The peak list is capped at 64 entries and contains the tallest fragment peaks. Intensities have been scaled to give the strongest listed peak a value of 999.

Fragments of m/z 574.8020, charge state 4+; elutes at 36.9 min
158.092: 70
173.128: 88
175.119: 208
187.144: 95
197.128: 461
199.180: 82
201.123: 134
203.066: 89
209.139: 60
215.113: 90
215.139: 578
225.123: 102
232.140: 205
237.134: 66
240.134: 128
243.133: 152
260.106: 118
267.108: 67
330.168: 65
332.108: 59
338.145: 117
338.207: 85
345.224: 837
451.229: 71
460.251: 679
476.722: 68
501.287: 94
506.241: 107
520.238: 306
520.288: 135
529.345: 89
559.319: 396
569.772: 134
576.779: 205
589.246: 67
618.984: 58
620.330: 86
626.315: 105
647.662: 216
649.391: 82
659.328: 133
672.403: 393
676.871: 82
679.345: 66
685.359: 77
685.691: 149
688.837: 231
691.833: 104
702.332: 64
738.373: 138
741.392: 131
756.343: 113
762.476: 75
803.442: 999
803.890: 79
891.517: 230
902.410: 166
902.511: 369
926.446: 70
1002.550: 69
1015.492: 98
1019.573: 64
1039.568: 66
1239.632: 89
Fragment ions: 175.119 [y1 +R], 232.140 [y2 +G], 345.224 [y3 +L], 460.251 [y4 +D], 559.319 [y5 +V], 672.403 [y6 +L], 803.442 [y7 +M], 902.511 [y8 +V], 1039.568 [y9 +H], 520.288 [y9 2+], 620.330 [y11 2+ +AE], 676.871 [y12 2+ +I], 741.392 [y13 2+ +E], 647.662 [y17 3+], 685.359 [y18 3+ +L], 243.133 [b2 +EL], 158.092 [y1-NH3], 215.113 [y2-NH3], 225.123 [b2-H2O], 338.207 [b3-H2O], 926.446 [b8-H2O], 688.837 [b12-H2O 2+], 738.373 [b13-H2O 2+], 803.890 [b14-H2O 2+], 215.139 [a2], 173.128 [internal LS-CO], 201.123 [internal LS], 203.066 [internal SD], 209.139 [internal HV-CO], 237.134 [internal HV], 267.108 [internal EH], 332.108 [internal SDE], 338.145 [internal AEH], 451.229 [internal IAEH], 685.691 [y18 3+ iso1]
ID: ELLSDEKEIAEHVMLVDLGR
Confidence in the match: confident
Theoretical neutral mass: 2295.1780 Da; Matched intensity: 68%; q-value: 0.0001; Protein: Anthranilate synthase component 1 (trpE, A3DDT0); Location: 328-347; Stretches of unproven order: E1-L2, S4-K7, A10-E11

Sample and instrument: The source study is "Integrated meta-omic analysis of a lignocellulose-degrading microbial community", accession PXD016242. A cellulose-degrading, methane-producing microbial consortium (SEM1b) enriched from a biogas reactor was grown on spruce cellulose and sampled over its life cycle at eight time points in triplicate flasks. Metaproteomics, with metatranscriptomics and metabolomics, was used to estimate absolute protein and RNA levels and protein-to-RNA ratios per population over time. Sample conditions: organism: SEM1b microbial consortium (Ruminiclostridium thermocellum, Coprothermobacter proteolyticus, Methanothermobacter thermautotrophicus and others); material: cells from culture; medium: spruce cellulose medium; time: 18 h. Digestion: trypsin. The fragmentation method was HCD, and the measurements were made on Q Exactive.